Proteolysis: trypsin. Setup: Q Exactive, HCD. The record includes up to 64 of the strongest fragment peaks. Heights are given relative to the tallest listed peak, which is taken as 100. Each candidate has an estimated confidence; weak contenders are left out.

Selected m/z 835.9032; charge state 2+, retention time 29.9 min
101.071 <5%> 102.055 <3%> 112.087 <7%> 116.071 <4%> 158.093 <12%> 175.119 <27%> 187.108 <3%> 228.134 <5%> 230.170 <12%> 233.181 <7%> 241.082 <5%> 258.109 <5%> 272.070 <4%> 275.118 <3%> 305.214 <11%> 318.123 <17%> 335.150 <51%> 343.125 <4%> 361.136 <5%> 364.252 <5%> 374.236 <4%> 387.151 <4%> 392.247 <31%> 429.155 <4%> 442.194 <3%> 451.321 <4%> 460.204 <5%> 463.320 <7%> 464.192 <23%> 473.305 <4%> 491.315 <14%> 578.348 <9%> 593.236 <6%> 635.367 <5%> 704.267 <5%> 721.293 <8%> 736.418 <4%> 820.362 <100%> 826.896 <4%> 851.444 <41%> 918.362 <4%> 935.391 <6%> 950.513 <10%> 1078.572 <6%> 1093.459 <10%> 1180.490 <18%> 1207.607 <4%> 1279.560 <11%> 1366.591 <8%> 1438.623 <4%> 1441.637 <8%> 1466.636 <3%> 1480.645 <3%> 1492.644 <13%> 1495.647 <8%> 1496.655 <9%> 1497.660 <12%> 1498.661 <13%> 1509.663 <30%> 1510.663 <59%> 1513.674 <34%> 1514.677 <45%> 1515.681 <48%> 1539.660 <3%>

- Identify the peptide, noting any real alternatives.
  [+304.2071]-SVSGTDVQEEC[+57.0215]R - very strong

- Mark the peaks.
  [(175.119, "y1"), (335.150, "y2"), (464.192, "y3"), (593.236, "y4"), (721.293, "y5"), (820.362, "y6"), (935.391, "y7"), (1093.459, "y9"), (1180.490, "y10"), (1279.560, "y11"), (392.247, "b1"), (491.315, "b2"), (578.348, "b3"), (635.367, "b4"), (736.418, "b5"), (851.444, "b6"), (950.513, "b7"), (1078.572, "b8"), (1207.607, "b9"), (158.093, "y1-NH3"), (318.123, "y2-NH3"), (704.267, "y5-NH3"), (918.362, "y7-NH3"), (473.305, "b2-H2O"), (364.252, "a1"), (463.320, "a2"), (826.896, "p-H2O^2"), (187.108, "internal-VS"), (228.134, "internal-VQ"), (258.109, "internal-QE"), (361.136, "internal-SGTD"), (387.151, "internal-QEE"), (101.071, "Q immonium"), (102.055, "E immonium"), (112.087, "R-NH3 immonium"), (305.214, "cleaved tag")]